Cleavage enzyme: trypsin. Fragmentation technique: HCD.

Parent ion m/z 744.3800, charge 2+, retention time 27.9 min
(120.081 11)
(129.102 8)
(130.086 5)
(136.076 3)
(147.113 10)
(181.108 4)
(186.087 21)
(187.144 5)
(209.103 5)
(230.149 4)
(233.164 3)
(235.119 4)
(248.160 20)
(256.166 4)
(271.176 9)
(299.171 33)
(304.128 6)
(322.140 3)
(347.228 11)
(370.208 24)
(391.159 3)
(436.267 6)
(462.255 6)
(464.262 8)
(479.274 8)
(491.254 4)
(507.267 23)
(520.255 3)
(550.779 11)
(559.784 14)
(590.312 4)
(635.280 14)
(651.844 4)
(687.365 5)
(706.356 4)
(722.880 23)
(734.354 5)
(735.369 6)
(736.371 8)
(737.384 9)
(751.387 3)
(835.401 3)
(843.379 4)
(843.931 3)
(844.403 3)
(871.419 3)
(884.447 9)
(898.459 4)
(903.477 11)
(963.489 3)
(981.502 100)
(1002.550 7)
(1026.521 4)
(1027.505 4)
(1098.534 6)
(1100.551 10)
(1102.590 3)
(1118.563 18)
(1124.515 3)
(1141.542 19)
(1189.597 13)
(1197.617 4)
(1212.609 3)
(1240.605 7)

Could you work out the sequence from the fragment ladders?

The neutral mass calculated from the precursor m/z 744.3800 and charge 2+ is 1486.745 Da.

Take water plus a proton (19.018) as the start and read the y series from the C-terminus:
y1 147.113: +128.095 = K
y2 248.160: +101.047 = T
y3 347.228: +99.068 = V
y4 462.255: +115.027 = D
y5 590.312: +128.057 = Q
y6 737.384: +147.072 = F
y7 884.447: +147.063 = F
y8 981.502: +97.055 = P
y9 1118.563: +137.061 = H
y10 1189.597: +71.034 = A
Mass difference, last y ion to MH+: 298.16 = a stretch that the mass alone does not identify

Beginning at a proton (1.007), read the b ions from the N-terminus:
b2 186.087: +185.080 = a gap (could be A + N, or G + Q, in either order)
b3 299.171: +113.084 = L/I
b4 370.208: +71.037 = A
b5 507.267: +137.059 = H
b7 751.387: +244.120 = a gap (could be F + P, or L/I + M, in either order)
b8 898.459: +147.072 = F
b9 1026.521: +128.062 = Q
b10 1141.542: +115.021 = D
b11 1240.605: +99.063 = V
From the final b ion to the whole peptide (MH+ minus water): 229.14 = a gap (could be K + T, in either order)

Sequence with mass gaps: <gap 185.080>LAHPFFQDVTK. L is written for L/I.

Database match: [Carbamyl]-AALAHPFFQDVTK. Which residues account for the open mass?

185.080 Da is [Carbamyl]-AA, whose residues add up to 185.080.
The peptide's calculated mass is 1486.757 Da.

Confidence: 90%
Peak labels: 147.113 [y1+] | 248.160 [y2+] | 347.228 [y3+] | 462.255 [y4+] | 590.312 [y5+] | 737.384 [y6+] | 884.447 [y7+] | 981.502 [y8+] | 491.254 [y8++] | 1118.563 [y9+] | 559.784 [y9++] | 1189.597 [y10+] | 651.844 [y11++] | 687.365 [y12++] | 186.087 [b2+] | 299.171 [b3+] | 370.208 [b4+] | 507.267 [b5+] | 751.387 [b7+] | 898.459 [b8+] | 1026.521 [b9+] | 1141.542 [b10+] | 1240.605 [b11+] | 129.102 [y1-H2O+] | 130.086 [y1-NH3+] | 230.149 [y2-H2O+] | 963.489 [y8-H2O+] | 1100.551 [y9-H2O+] | 550.779 [y9-H2O++] | 1124.515 [b10-NH3+] | 271.176 [a3+] | 479.274 [a5+] | 1212.609 [a11+] | 181.108 [int(AH-CO)] | 209.103 [int(AH)] | 235.119 [int(HP)] | 256.166 [int(ALA)] | 391.159 [int(FQD)] | 520.255 [int(PFFQ)] | 635.280 [int(PFFQD)] | 734.354 [int(PFFQDV)] | 120.081 [immonium F]